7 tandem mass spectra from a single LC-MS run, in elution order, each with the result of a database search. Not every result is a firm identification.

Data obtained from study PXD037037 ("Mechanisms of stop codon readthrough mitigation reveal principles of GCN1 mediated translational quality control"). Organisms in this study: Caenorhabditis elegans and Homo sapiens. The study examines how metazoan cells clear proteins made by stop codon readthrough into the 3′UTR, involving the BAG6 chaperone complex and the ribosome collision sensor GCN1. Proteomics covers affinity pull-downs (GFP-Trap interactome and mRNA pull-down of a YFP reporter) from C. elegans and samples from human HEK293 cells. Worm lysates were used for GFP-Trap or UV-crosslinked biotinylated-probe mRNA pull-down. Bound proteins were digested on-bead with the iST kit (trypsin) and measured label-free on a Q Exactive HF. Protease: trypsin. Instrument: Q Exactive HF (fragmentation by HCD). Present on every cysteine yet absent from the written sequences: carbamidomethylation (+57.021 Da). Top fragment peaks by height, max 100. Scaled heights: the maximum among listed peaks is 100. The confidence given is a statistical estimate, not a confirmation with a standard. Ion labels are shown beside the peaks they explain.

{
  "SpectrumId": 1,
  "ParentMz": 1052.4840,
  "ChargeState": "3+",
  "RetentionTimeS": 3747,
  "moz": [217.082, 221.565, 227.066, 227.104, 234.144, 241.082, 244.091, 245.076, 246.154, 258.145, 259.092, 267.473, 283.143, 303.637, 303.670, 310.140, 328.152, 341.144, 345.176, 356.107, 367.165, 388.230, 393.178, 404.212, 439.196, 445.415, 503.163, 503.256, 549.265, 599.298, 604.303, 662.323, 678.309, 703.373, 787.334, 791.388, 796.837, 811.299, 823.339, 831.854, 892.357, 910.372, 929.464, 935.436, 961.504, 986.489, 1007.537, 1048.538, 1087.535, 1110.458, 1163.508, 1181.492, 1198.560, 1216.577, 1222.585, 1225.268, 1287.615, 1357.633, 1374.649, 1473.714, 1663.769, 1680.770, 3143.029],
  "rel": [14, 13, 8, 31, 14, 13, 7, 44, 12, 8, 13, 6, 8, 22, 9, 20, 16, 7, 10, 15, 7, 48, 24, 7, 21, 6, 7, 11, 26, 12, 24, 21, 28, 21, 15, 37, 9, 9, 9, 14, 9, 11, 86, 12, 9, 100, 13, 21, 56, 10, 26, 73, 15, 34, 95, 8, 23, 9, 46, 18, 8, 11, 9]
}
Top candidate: no peptide assigned

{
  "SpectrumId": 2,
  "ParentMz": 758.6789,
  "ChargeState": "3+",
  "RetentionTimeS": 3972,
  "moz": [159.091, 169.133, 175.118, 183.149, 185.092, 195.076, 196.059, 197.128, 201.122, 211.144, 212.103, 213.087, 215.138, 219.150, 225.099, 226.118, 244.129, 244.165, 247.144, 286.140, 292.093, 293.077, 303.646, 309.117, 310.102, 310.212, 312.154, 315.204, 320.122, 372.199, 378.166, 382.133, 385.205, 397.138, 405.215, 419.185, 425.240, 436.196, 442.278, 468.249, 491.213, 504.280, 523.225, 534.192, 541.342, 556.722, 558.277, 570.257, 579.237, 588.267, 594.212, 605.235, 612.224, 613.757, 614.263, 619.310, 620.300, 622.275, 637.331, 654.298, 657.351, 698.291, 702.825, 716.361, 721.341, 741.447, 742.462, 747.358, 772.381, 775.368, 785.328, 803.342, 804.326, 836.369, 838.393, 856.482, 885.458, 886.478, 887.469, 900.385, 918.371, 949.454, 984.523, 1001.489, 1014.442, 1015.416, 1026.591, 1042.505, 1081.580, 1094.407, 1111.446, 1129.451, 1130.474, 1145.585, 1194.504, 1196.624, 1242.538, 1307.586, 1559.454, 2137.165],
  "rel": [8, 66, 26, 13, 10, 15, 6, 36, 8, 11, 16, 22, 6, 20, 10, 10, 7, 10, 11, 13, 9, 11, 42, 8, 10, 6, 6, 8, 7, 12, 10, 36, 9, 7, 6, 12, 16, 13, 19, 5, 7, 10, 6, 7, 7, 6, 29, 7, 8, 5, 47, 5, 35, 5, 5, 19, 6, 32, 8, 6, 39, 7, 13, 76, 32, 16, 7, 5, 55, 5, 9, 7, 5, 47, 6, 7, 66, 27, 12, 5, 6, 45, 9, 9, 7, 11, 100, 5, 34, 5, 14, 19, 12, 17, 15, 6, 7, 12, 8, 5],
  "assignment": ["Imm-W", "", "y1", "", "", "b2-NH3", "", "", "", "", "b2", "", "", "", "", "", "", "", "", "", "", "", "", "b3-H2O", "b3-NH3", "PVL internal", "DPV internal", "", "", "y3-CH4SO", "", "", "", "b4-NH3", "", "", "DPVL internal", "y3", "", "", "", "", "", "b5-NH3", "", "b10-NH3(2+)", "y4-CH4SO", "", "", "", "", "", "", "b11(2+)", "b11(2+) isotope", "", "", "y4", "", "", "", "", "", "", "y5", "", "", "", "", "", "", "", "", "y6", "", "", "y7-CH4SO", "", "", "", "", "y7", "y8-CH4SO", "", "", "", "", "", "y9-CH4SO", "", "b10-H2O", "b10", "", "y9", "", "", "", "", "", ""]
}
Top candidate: NPDSHGYDKDPVLDVWNM(ox)R
Match confidence: 0.99
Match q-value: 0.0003

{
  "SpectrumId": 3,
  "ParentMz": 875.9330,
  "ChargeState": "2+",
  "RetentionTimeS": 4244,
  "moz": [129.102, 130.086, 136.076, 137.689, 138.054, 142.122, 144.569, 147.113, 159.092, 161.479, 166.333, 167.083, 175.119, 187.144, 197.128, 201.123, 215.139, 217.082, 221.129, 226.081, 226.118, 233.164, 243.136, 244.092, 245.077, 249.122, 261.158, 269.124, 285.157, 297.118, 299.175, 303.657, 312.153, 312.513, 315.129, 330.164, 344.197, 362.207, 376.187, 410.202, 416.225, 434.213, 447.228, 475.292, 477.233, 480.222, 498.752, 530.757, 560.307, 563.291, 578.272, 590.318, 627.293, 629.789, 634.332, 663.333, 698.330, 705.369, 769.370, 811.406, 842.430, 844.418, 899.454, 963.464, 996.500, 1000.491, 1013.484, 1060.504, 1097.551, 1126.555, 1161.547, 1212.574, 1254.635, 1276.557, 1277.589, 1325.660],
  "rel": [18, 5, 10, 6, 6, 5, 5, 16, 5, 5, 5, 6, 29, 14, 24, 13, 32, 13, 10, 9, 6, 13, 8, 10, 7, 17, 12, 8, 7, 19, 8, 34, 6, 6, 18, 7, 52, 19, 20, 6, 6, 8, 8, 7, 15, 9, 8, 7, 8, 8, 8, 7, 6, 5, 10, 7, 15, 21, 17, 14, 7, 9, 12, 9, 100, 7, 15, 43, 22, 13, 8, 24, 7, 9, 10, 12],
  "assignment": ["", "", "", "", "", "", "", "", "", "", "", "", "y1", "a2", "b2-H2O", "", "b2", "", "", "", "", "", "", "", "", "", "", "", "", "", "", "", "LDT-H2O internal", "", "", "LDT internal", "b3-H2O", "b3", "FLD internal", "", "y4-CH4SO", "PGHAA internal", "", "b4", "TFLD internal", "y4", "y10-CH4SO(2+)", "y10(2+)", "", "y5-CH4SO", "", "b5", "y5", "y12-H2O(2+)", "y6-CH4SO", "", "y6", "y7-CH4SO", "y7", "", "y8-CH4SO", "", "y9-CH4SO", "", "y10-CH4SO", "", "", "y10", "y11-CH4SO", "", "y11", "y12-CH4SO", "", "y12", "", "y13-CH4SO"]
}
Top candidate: ITFLDTPGHAAFSAM(ox)R
Match confidence: 0.99
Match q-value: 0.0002

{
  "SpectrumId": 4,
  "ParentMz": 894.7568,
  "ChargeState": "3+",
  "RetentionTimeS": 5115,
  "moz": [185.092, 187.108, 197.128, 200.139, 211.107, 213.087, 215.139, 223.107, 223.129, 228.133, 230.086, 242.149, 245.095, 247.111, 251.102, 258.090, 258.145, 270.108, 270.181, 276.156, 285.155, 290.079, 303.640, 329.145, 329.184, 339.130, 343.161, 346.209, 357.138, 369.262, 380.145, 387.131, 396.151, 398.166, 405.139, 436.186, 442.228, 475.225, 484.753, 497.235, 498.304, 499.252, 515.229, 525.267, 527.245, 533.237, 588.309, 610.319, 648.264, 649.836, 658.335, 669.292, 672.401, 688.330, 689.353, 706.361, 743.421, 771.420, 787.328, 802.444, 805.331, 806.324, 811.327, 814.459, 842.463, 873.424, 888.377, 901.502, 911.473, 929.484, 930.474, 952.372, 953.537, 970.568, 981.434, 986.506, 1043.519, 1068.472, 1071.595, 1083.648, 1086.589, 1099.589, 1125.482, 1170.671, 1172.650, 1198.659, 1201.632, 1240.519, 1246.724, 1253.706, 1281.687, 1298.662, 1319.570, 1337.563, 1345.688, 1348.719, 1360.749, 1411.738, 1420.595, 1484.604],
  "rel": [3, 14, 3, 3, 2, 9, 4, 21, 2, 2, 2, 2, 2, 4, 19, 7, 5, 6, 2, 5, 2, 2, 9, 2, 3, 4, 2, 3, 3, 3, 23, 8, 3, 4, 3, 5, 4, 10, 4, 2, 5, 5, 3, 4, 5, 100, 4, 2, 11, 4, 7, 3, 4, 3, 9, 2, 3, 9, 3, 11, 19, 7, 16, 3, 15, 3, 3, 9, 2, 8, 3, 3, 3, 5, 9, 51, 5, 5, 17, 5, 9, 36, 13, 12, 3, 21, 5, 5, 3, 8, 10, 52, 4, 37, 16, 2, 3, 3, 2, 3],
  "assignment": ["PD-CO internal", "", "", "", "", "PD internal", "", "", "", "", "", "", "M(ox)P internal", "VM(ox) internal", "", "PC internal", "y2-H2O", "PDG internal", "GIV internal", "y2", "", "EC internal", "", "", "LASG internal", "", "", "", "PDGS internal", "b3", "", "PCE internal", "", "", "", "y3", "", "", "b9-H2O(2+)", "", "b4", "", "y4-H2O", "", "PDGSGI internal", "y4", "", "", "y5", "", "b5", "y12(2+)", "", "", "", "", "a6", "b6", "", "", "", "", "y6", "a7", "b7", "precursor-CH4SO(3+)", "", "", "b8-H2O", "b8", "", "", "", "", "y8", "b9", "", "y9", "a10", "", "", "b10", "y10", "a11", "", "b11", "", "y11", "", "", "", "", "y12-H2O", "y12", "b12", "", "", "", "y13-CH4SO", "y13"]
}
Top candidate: RVLECLASGIVM(ox)PDGSGIYDPCEK
Match confidence: 0.99
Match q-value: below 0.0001

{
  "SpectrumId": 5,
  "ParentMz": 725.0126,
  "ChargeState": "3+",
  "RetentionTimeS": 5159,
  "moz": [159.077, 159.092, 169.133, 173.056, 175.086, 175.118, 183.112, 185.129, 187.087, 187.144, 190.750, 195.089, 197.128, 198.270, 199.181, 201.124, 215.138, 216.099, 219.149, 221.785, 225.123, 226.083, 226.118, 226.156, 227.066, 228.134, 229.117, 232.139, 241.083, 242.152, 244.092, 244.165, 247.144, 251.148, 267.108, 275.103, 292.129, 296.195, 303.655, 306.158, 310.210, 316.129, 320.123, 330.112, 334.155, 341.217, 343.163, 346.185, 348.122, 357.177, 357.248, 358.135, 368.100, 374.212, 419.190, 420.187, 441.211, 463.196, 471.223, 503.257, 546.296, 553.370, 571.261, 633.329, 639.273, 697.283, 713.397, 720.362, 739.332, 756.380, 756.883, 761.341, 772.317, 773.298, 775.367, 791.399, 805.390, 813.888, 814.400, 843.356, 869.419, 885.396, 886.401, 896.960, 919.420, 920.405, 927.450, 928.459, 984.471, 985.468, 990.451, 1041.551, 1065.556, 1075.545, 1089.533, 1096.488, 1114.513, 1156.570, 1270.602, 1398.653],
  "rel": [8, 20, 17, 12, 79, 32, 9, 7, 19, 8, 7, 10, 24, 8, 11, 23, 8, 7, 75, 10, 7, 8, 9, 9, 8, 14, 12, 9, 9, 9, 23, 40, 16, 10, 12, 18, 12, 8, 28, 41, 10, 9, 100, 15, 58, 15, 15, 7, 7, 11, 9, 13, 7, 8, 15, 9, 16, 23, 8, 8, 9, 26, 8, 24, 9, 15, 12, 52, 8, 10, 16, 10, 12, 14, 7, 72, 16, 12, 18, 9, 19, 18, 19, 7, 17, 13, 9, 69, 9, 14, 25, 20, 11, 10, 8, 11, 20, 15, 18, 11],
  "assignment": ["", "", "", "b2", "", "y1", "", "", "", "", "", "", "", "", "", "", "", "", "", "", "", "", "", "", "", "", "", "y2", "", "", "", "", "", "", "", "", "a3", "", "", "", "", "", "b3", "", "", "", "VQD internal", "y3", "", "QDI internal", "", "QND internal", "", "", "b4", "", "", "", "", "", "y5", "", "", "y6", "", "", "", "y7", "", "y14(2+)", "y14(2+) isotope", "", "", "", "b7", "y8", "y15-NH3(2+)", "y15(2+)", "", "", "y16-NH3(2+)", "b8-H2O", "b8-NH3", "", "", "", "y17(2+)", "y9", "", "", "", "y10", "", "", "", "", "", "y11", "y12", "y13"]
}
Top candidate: DGFVQDIQNDIHASSSLNGR
Match confidence: 0.99
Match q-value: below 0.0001

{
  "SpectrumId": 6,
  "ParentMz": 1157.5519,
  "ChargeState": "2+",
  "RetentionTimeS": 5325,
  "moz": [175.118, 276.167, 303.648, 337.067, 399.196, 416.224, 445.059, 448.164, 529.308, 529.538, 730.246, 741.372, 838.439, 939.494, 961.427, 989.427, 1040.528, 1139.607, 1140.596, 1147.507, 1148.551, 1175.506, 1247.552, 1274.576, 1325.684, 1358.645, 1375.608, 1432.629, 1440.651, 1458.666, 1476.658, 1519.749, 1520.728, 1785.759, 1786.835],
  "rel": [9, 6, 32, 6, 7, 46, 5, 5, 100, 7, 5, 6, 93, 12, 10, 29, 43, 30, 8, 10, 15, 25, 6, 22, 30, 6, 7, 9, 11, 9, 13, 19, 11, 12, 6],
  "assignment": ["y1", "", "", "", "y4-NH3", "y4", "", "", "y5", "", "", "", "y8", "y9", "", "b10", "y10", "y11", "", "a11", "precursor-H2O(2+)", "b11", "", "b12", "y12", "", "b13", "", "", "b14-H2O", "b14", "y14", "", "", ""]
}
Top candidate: SFSTGSDLGHWVTTPPDIPGSR
Match confidence: 0.90
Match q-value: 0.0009

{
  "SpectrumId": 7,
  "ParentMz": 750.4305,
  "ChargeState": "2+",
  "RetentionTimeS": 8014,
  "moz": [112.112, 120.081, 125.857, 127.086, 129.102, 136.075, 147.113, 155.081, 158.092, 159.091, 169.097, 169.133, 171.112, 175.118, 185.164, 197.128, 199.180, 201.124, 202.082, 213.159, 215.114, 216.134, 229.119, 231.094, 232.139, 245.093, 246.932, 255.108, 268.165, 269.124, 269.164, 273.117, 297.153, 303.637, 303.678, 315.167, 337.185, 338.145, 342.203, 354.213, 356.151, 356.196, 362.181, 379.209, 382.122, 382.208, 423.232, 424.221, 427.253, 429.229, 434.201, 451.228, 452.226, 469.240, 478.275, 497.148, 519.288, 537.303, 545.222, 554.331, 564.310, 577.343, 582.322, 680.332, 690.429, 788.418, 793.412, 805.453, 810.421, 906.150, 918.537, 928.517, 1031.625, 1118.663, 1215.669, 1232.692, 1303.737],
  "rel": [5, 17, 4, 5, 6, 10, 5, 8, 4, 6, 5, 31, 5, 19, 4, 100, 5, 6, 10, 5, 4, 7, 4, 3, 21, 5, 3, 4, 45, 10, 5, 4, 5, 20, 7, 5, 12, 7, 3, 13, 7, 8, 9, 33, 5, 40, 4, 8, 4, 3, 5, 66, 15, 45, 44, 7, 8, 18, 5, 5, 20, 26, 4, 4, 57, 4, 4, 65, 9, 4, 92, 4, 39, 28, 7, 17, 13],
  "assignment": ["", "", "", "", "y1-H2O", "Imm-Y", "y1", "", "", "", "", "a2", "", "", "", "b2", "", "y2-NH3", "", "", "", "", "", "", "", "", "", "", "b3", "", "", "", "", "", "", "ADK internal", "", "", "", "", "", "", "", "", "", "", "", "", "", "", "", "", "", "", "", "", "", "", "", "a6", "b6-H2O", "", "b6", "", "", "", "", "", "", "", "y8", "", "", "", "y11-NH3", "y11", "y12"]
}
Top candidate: VPAADKAPYLQKAK
Match confidence: 0.85
Close rivals: none of these 0.15
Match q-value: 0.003